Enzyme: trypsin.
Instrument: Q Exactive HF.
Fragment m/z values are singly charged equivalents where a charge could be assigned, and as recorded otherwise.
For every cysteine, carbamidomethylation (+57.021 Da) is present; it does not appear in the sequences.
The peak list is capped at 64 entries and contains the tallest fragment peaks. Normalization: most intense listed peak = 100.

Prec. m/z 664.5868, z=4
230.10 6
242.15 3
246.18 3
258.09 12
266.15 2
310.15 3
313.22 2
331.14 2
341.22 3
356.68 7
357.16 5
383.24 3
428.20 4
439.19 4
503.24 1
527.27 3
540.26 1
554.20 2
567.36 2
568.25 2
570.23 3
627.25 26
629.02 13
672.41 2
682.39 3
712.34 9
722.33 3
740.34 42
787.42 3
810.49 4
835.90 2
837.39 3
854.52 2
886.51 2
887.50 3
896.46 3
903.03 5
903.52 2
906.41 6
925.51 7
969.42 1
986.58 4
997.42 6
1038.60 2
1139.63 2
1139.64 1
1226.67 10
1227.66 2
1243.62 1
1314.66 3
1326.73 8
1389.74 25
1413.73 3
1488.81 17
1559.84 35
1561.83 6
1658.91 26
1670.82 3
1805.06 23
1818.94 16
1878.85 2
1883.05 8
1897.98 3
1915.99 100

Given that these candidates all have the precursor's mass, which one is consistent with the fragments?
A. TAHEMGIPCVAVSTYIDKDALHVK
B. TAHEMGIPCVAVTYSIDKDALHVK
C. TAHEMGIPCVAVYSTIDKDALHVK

Answer: C (TAHEMGIPCVAVYSTIDKDALHVK). Matched ions (b and y): 20 for A, 20 for B and 22 for C.

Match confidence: secure, 99%
Matched peaks: 230.10 int(PC-CO), 246.18 y(2), 258.09 int(PC), 310.15 b(3), 331.14 int(CVA), 357.16 int(PCV), 383.24 y(3), 428.20 int(GIPC), 439.19 b(4), 527.27 int(PCVAV), 567.36 y(5), 570.23 b(5), 627.25 b(6), 682.39 y(6), 712.34 a(7), 722.33 b(7)-H2O, 740.34 b(7), 810.49 y(7), 837.39 b(8), 925.51 y(8), 969.42 a(9), 997.42 b(9), 1038.60 y(9), 1139.64 y(10), 1226.67 y(11), 1389.74 y(12), 1488.81 y(13), 1559.84 y(14), 1658.91 y(15), 1818.94 y(16), 1897.98 y(17)-H2O, 1915.99 y(17)